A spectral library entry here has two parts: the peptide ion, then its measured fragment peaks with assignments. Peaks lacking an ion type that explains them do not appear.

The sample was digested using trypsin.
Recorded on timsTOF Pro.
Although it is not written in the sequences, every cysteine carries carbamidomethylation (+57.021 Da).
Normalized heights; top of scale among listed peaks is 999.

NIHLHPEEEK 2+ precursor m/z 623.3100
347.184|150 = b3-H2O
356.143|184 = int PEE
365.196|186 = b3
388.208|117 = int HLH
478.270|138 = b4
509.745|358 = y8 2+
534.231|121 = y4
550.255|103 = b9 2+
613.280|185 = y5-H2O
614.799|132 = prec-NH3 2+
615.328|495 = b5
631.283|755 = y5
768.348|999 = y6
970.463|171 = b8
1018.466|157 = y8
1099.487|101 = b9
Confidence: 0.99

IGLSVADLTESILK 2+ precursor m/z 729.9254
260.194|302 = y2
284.195|379 = b3
353.217|330 = b4-H2O
452.280|372 = b5-H2O
460.312|364 = y4
470.297|456 = b5
541.341|305 = b6
589.351|298 = y5
690.398|554 = y6
803.483|894 = y7
918.521|999 = y8
1175.638|245 = y11
1345.733|421 = y13
Confidence: 0.90